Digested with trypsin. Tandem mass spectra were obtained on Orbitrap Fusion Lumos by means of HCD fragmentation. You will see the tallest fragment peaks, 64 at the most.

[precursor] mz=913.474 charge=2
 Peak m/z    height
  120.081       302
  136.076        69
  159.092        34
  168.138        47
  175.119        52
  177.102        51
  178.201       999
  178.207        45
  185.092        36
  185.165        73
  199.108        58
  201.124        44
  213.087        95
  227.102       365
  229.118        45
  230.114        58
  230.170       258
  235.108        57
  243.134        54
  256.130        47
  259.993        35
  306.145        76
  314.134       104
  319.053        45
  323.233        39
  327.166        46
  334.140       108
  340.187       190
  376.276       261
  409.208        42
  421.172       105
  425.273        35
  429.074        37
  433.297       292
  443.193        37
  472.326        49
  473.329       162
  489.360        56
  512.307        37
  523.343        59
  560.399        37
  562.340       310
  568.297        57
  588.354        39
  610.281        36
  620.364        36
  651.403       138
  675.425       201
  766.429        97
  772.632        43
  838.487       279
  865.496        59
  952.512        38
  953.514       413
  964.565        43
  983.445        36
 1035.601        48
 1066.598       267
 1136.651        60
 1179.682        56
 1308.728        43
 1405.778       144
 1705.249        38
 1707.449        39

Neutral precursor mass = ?
1824.933 Da, from (m/z − 1.00728) × 2.

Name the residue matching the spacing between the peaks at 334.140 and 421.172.
Difference 87.032, in line with serine (S) (residue mass 87.032).

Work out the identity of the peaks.
ion	m/z
F immonium	120.081
Y immonium	136.076
SP internal	185.092
PE-CO internal	199.108
ID-CO internal	201.124
PE internal	227.102
ID internal	229.118
cleaved tag	230.170
FS internal	235.108
EL internal	243.134
a3	306.145
SPE internal	314.134
b3	334.140
PEL internal	340.187
y1	376.276
b4	421.172
y2	433.297
y3	562.340
PELID internal	568.297
y4	675.425
y5	838.487
y6	953.514
y7	1066.598
y8	1179.682
y9	1308.728
y10	1405.778

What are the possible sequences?
  [+42.0106]-SGFSPELIDYLEGK[+229.1629]	0.99

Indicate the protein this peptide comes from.
General transcription factor IIIC, polypeptide 3 (Gtf3c3, Q3TMP1), residues 2 to 15.

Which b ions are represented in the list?
b3 and b4.

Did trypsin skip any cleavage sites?
No missed cleavages.